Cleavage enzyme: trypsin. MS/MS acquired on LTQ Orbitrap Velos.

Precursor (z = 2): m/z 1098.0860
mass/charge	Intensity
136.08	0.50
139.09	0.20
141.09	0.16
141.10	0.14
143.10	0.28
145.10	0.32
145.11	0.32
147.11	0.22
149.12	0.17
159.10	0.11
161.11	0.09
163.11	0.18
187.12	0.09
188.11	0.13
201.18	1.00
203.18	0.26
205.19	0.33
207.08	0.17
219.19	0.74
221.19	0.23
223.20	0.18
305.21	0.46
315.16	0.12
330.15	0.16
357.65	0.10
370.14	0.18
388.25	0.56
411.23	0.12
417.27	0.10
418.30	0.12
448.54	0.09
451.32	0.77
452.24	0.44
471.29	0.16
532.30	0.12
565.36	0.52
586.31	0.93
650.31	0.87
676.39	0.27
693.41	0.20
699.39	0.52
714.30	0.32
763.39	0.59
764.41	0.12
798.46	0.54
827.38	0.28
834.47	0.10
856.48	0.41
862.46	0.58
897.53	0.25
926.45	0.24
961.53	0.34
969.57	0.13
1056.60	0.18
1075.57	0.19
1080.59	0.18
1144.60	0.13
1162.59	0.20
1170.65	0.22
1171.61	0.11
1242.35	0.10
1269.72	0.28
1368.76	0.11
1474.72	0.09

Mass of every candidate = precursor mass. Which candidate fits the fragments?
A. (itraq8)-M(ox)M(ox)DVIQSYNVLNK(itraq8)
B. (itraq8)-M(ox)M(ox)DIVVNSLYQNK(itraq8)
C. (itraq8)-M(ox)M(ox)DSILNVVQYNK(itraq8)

B, sequence (itraq8)-M(ox)M(ox)DIVVNSLYQNK(itraq8). Looking at matched b and y ions, we get 6 for A, 13 for B and 5 for C.

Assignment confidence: 99%
Fragment ions:
136.08 → Imm-Y
305.21 → whole tag
451.32 → y1
452.24 → b1
565.36 → y2
650.31 → b3-CH4SO
676.39 → y3-NH3
693.41 → y3
714.30 → b3
763.39 → b4-CH4SO
827.38 → b4
856.48 → y4
862.46 → b5-CH4SO
926.45 → b5
961.53 → b6-CH4SO
969.57 → y5
1056.60 → y6
1075.57 → b7-CH4SO
1162.59 → b8-CH4SO
1170.65 → y7
1269.72 → y8
1368.76 → y9